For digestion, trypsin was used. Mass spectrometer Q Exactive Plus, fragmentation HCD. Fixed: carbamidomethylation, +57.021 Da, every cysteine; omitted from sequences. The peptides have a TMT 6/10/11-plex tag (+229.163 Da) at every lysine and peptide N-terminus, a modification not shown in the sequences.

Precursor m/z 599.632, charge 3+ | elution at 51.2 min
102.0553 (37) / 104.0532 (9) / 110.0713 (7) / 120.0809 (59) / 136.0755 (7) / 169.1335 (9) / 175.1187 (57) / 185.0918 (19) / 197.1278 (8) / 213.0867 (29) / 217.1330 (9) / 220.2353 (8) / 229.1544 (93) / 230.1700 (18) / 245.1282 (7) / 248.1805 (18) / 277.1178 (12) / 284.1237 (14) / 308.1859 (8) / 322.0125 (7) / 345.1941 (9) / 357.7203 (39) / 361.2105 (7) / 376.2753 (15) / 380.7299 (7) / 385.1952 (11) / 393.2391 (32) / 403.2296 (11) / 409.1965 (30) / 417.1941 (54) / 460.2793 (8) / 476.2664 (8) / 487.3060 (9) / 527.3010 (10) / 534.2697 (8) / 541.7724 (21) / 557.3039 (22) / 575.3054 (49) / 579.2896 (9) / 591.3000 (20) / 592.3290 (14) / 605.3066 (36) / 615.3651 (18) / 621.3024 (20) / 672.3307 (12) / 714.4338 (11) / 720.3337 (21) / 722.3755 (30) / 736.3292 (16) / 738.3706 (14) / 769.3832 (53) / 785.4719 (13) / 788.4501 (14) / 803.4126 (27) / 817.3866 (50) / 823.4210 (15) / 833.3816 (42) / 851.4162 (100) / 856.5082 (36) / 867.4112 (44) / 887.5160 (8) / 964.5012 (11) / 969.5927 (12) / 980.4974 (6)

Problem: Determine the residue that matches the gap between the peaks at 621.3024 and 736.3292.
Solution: Taking the difference yields 115.0268, in agreement with aspartate (D), residue mass 115.0269.

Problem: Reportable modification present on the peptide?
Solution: Yes, specifically oxidation on M10.

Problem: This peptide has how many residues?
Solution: 13 residues long.

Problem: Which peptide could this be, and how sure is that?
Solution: MVDFEIPDAM[Oxidation]LDR, good, 90% or M[Oxidation]VDFEIPDAMLDR, speculative, 10%

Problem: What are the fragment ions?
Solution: 175.1187 = y1, 403.2296 = y3, 621.3024 = y5, 736.3292 = y6, 833.3816 = y7, 417.1941 = y7++, 361.2105 = b1, 460.2793 = b2, 575.3054 = b3, 722.3755 = b4, 851.4162 = b5, 964.5012 = b6, 557.3039 = y5-CH4SO, 672.3307 = y6-CH4SO, 769.3832 = y7-CH4SO, 385.1952 = y7-CH4SO++, 823.4210 = a5, 284.1237 = internal-PDA, 102.0553 = immonium E, 104.0532 = immonium M, 120.0809 = immonium F, 230.1700 = whole tag

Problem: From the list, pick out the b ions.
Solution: b1, b2, b3, b4, b5 and b6.

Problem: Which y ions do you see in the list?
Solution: y1, y3, y5, y6 and y7.

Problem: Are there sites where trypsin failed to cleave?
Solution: Missed sites: 0.